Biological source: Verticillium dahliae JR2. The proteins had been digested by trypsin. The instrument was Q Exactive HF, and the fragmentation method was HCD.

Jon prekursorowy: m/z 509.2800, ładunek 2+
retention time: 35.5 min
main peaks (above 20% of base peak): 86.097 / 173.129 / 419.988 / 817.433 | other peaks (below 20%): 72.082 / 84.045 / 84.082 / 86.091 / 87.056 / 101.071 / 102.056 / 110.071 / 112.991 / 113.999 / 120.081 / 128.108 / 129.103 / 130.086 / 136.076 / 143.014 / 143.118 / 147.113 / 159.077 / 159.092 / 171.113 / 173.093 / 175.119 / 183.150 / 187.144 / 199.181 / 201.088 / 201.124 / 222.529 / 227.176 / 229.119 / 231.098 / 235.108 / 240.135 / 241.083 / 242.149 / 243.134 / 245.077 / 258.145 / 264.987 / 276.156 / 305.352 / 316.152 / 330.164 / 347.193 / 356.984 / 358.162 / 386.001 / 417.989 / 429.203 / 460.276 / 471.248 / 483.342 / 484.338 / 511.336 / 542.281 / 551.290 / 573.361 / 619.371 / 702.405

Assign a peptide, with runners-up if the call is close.
SLDEILAEK (high)

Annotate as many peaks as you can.
imm(E-18) = 84.05; imm(K-17) = 84.08; imm(L/I) = 86.10; imm(E) = 102.06; y1-18 = 129.10; y1-17 = 130.09; y1 = 147.11; int. AE-28 = 173.09; a2 = 173.13; int. IL-28 = 199.18; int. AE = 201.09; b2 = 201.12; int. IL = 227.18; int. LD = 229.12; int. EI = 243.13; int. DE = 245.08; y2-18 = 258.15; y2 = 276.16; b3 = 316.15; y3-17 = 330.16; y3 = 347.19; int. LDE = 358.16; y4 = 460.28; int. LDEI = 471.25; y5 = 573.36; y6 = 702.41; y7 = 817.43

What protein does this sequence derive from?
Uncharacterized protein (VDGE_04215, A0A2J8DMP4), residues 8 to 16 (not unique: other genes encoding it, 1).

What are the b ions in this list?
b2 and b3.

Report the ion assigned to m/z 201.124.
m/z: 201.124 | Ion: b2 | Description: the first 2 residues (SL), charge 1+